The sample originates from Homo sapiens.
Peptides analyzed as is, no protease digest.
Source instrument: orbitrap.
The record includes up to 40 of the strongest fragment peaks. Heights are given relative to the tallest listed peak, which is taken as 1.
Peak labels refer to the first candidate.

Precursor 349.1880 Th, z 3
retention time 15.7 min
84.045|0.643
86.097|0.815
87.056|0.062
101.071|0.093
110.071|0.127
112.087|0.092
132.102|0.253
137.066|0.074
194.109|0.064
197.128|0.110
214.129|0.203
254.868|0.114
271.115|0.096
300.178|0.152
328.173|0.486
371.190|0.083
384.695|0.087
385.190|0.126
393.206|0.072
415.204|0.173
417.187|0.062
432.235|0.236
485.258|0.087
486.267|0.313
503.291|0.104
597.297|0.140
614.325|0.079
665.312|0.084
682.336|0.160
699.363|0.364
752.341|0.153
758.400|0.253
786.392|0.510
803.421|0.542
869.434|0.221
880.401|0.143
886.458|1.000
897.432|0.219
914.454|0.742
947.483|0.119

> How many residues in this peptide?
Peptide length = 9 residues.

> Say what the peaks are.
84.05 is Imm-Q-NH3; 86.10 is Imm-L/I; 87.06 is Imm-N; 101.07 is Imm-Q; 112.09 is Imm-R-NH3; 132.10 is y1; 214.13 is b2; 300.18 is a3; 328.17 is b3; 384.70 is b7-H2O++; 385.19 is b7-NH3++; 415.20 is b4; 486.27 is y4-NH3; 503.29 is y4; 614.33 is y5-NH3; 682.34 is b6-NH3; 699.36 is b6; 758.40 is a7; 786.39 is b7; 886.46 is a8; 897.43 is b8-NH3; 914.45 is b8

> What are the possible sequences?
RGNSQRSQL
Probability correct: 0.99

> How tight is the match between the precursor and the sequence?
A theoretical m/z of 349.1881 puts the error at -0.3 ppm.

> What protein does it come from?
HIG1 domain family member 2A, mitochondrial (HIGD2A, Q9BW72), residues 69 to 77.

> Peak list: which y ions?
y1 and y4.